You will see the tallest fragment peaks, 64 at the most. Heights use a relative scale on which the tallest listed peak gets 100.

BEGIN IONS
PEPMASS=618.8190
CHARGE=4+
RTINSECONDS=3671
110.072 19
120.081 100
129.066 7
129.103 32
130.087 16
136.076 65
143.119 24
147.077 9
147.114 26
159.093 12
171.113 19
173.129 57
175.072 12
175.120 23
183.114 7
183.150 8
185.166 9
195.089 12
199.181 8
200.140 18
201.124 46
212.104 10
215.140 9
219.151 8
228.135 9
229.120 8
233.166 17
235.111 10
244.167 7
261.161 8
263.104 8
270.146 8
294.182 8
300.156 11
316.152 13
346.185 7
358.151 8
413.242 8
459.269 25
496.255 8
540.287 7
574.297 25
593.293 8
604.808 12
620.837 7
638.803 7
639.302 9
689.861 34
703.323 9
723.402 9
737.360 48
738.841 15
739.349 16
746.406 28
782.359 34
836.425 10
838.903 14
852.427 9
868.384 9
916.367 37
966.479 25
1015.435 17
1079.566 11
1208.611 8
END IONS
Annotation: y1+ +K = 147.114, y4+ +PHD = 496.255, y8+ = 966.479, y9+ +I = 1079.566, y9++ = 540.287, y10+ +E = 1208.611, y10++ = 604.808, y12++ +GL = 689.861, y13++ +L = 746.406, b2+ +SL = 201.124, b3+ +D = 316.152, b7+ = 868.384, y1-H2O+ = 129.103, y1-NH3+ = 130.087, b2-H2O+ = 183.114, a2+ = 173.129, int(LG-CO) = 143.119, int(LG) = 171.113, int(NI-CO) = 200.140, int(NI) = 228.135, int(LD) = 229.120, int(DF-CO) = 235.111, int(DF) = 263.104, int(GLE) = 300.156, int(LGLE) = 413.242, immonium H = 110.072, immonium F = 120.081, immonium Y = 136.076
Peptide call: SLDFYQNILGLEINEARPHDK
Confidence in the match: almost certain
Modifications: none
Molecular formula: C110H170N30O35
Explained intensity: 57%
Backbone bonds with an ion: 10 of 20
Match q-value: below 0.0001
Observed mass: 2471.247 Da

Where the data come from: Proteolytic enzyme: trypsin. Fragmentation technique: HCD.